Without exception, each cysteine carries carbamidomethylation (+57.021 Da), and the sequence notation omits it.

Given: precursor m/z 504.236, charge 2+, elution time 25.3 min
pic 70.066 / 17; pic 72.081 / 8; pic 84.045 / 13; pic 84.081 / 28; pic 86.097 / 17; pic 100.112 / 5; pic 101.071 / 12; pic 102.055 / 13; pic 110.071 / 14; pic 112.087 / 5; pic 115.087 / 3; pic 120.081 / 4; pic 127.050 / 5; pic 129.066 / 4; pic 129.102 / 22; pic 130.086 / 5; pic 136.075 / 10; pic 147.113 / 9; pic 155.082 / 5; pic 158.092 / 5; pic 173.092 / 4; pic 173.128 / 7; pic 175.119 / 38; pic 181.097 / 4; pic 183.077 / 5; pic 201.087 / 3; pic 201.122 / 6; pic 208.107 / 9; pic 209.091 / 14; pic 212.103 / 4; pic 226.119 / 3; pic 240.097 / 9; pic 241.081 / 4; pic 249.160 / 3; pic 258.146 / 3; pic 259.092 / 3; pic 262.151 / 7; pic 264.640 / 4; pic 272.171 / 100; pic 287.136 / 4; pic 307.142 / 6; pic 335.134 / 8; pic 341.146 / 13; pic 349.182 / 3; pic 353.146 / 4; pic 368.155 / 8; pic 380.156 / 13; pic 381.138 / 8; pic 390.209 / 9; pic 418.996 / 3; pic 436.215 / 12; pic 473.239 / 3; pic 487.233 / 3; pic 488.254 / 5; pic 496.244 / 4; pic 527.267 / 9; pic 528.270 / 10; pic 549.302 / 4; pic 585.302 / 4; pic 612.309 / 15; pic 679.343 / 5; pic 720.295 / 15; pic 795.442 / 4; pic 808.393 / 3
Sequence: EAEEISSSR, firm
Modified residues: none; Elemental formula: C39H66N12O19; Calculated monoisotopic mass: 1006.4567 Da; Explained intensity: 21%; Cleavages seen: 6 of 8; Protein match: Conserved oligomeric Golgi complex subunit 8 (Cog8, Q9JJA2); Protein positions: 137-145; Precursor neutral mass: 1006.457 Da
Identified fragments:
pic 70.066 / 17 (unassigned); pic 72.081 / 8 (unassigned); pic 84.045 / 13 (imm. E-H2O); pic 84.081 / 28 (unassigned); pic 86.097 / 17 (imm. L/I); pic 100.112 / 5 (unassigned); pic 101.071 / 12 (unassigned); pic 102.055 / 13 (a1); pic 110.071 / 14 (unassigned); pic 112.087 / 5 (imm. R-NH3); pic 115.087 / 3 (unassigned); pic 120.081 / 4 (unassigned); pic 127.050 / 5 (unassigned); pic 129.066 / 4 (unassigned); pic 129.102 / 22 (unassigned); pic 130.086 / 5 (unassigned); pic 136.075 / 10 (unassigned); pic 147.113 / 9 (unassigned); pic 155.082 / 5 (unassigned); pic 158.092 / 5 (y1-NH3); pic 173.092 / 4 (a2); pic 173.128 / 7 (unassigned); pic 175.119 / 38 (y1); pic 181.097 / 4 (unassigned); pic 183.077 / 5 (b2-H2O); pic 201.087 / 3 (b2); pic 201.122 / 6 (unassigned); pic 208.107 / 9 (unassigned); pic 209.091 / 14 (unassigned); pic 212.103 / 4 (unassigned); pic 226.119 / 3 (unassigned); pic 240.097 / 9 (unassigned); pic 241.081 / 4 (unassigned); pic 249.160 / 3 (unassigned); pic 258.146 / 3 (unassigned); pic 259.092 / 3 (unassigned); pic 262.151 / 7 (y2); pic 264.640 / 4 (unassigned); pic 272.171 / 100 (unassigned); pic 287.136 / 4 (unassigned); pic 307.142 / 6 (unassigned); pic 335.134 / 8 (unassigned); pic 341.146 / 13 (unassigned); pic 349.182 / 3 (y3); pic 353.146 / 4 (unassigned); pic 368.155 / 8 (unassigned); pic 380.156 / 13 (unassigned); pic 381.138 / 8 (unassigned); pic 390.209 / 9 (unassigned); pic 418.996 / 3 (unassigned); pic 436.215 / 12 (y4); pic 473.239 / 3 (unassigned); pic 487.233 / 3 (unassigned); pic 488.254 / 5 (unassigned); pic 496.244 / 4 (unassigned); pic 527.267 / 9 (unassigned); pic 528.270 / 10 (unassigned); pic 549.302 / 4 (y5); pic 585.302 / 4 (unassigned); pic 612.309 / 15 (unassigned); pic 679.343 / 5 (unassigned); pic 720.295 / 15 (unassigned); pic 795.442 / 4 (unassigned); pic 808.393 / 3 (unassigned)

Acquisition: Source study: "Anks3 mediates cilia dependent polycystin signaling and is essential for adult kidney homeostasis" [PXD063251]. Source organism: Mus musculus. Sample details: strain: Pkd1 flox/flox; Pax8rtTA; TetOCre; material: primary kidney cell culture; extract: anti-Anks3 immunoprecipitate, 75 kDa gel band. The peptides come from proteins digested with trypsin. Measured on Q Exactive Plus.